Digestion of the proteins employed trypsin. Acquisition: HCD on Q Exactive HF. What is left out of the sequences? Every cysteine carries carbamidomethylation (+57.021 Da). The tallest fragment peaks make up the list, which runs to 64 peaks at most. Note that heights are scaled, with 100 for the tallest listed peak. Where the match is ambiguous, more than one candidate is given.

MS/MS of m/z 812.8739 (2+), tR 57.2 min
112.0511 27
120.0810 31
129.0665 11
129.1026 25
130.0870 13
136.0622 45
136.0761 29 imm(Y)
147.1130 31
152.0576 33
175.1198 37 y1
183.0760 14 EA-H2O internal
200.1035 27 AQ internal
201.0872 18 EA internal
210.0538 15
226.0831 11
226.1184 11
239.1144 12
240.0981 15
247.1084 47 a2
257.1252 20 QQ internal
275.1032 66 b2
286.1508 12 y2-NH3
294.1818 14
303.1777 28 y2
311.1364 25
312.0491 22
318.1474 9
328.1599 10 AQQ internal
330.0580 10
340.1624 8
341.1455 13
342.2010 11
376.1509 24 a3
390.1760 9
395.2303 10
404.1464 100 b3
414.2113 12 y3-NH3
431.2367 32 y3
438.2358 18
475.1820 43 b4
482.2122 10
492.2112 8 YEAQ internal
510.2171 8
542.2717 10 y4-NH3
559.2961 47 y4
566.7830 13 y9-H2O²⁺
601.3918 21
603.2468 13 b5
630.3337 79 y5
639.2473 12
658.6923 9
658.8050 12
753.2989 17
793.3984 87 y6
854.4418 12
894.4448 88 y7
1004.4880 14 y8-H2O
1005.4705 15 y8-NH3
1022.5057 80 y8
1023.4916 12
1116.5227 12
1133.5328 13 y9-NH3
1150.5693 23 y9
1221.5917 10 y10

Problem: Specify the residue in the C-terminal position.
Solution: R = arginine.

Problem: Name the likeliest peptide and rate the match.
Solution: [-17.0265]-QYEAQQTYAQQQR
Confidence in the match: 99%
Other contenders: n/a

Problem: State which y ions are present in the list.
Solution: y1, y2, y3, y4, y5, y6, y7, y8, y9 and y10.

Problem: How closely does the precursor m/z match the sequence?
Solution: Against the calculated m/z of 812.8712, the error is +3.4 ppm.

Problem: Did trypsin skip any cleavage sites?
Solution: It has none.